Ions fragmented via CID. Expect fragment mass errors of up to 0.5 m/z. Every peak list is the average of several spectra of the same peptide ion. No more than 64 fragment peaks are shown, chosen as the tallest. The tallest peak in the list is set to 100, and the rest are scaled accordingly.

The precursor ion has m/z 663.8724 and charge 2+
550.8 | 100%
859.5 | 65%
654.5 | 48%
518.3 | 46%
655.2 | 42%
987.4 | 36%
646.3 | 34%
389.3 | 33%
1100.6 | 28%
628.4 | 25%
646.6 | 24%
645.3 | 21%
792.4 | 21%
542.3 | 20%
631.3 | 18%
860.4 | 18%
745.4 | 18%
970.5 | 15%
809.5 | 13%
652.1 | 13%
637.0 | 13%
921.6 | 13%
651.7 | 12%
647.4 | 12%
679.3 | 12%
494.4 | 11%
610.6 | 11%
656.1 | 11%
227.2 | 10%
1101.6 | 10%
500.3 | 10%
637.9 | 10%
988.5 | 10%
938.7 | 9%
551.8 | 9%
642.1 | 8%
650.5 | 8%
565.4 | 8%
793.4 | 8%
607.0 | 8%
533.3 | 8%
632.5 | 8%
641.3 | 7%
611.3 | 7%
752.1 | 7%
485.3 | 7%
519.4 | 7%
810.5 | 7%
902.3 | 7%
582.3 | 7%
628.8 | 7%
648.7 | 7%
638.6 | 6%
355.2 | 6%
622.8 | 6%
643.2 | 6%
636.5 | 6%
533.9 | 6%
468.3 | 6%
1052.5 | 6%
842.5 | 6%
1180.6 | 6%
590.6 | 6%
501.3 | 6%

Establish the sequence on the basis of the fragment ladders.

Precursor neutral mass is 1325.730 Da (m/z 663.8724, charge state 2+).

The y series goes from the C-terminus, and its starting value is water plus a proton (19.018):
y ion 389.3: +370.3 = a gap, left open
y ion 518.3: +129.0 = E
y ion 631.3: +113.0 = L/I
y ion 745.4: +114.1 = N
y ion 859.5: +114.1 = N
y ion 987.4: +127.9 = K/Q
y ion 1100.6: +113.2 = L/I
What remains between the final y ion and the whole peptide (MH+)? 226.1 = a gap, perhaps E + P, or L/I + L/I

Starting from a proton (1.007), the b series reads from the N-terminus:
b2 227.2: +226.2 = a gap, perhaps E + P, or L/I + L/I
b4 468.3: +241.1 = a gap, perhaps K/Q + L/I
b5 582.3: +114.0 = N
b7 809.5: +227.2 = a gap, perhaps A + R, or K/Q + V, or L/I + N
b8 938.7: +129.2 = E
b9 1052.5: +113.8 = N
b10 1180.6: +128.1 = K/Q
Remainder from the last b ion to MH+ minus water: 128.1 = K/Q

So far the sequence reads [226.2 Da]L(K/Q)NNLEN(K/Q)(K/Q), with masses in place of the unread parts. I and L are not distinguished.

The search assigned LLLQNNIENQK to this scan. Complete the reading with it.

The gap of 226.2 is LL, calculated 226.168.
The peptide's calculated mass is 1325.730 Da.

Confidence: 99%
Marked peaks: 389.3 (y3 +NQK); 518.3 (y4 +E); 631.3 (y5 +I); 745.4 (y6 +N); 859.5 (y7 +N); 987.4 (y8 +Q); 494.4 (y8 2+); 1100.6 (y9 +L); 550.8 (y9 2+); 227.2 (b2 +LL); 468.3 (b4 +LQ); 582.3 (b5 +N); 809.5 (b7 +NI); 938.7 (b8 +E); 1052.5 (b9 +N); 1180.6 (b10 +Q); 500.3 (y4-H2O); 842.5 (y7-NH3); 970.5 (y8-NH3); 485.3 (y8-H2O 2+); 565.4 (b5-NH3); 679.3 (b6-NH3); 792.4 (b7-NH3); 921.6 (b8-NH3); 654.5 (parent-H2O 2+); 519.4 (y4 isotope); 793.4 (b7-NH3 isotope); 810.5 (b7 isotope); 860.4 (y7 isotope); 988.5 (y8 isotope); 1101.6 (y9 isotope)